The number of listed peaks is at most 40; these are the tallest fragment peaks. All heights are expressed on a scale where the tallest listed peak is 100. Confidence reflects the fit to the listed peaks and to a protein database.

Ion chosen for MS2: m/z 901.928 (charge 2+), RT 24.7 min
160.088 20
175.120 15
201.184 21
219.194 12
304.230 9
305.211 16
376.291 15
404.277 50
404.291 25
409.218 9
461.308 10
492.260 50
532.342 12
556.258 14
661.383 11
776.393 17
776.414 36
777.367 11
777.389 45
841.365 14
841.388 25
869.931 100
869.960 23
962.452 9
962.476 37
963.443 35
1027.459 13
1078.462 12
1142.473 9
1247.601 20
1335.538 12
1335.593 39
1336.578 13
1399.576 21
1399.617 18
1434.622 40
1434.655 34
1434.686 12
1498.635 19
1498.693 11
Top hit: [iTRAQ8plex]-VGAEDADGIDM[Oxidation]AYR (99%)
Molecular formula: C68[13C]7H119N20[15N]O28S
Theoretical neutral mass: 1801.8459 Da
Matched intensity: 60%
Backbone bonds with an ion: 9 of 13
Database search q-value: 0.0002
Source protein: Alanine--tRNA ligase, cytoplasmic (Aars1, Q8BGQ7)
Protein positions: 283-296
Species: Mus musculus
Precursor neutral mass: 1801.841 Da
Order not fixed by the main ion series: A6-D7, G8-D10, A12-Y13
Fragment matches: precursor-CH4SO++ (869.931) | b1 (404.277) | y4-CH4SO (492.260) | y7-CH4SO (777.389) | y13-CH4SO (1335.593) | b7 (962.476) | b5 (776.414) | y7 (841.388) | y13 (1399.576) | b10 (1247.601) | intact tag (305.211) | y1 (175.120) | a1 (376.291) | y4 (556.258) | y9 (1027.459) | b3 (532.342) | b4 (661.383) | b2 (461.308) | y10 (1142.473) | y3 (409.218)

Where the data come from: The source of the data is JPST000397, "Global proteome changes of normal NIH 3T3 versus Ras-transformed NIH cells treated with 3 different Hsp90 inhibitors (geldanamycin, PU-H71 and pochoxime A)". Sample species: Mus musculus. Recorded for this sample: material: cultured fibroblast cells; time: 24 h treatment; medium: DMEM with 10% fetal bovine serum; mixed in run: normal NIH-3T3 and Ras-transformed NIH-3T3 cells treated with vehicle (DMSO), geldanamycin, PU-H71 or pochoxime A. Proteolysis: trypsin. Measurements were performed with TripleTOF 5600 as the instrument.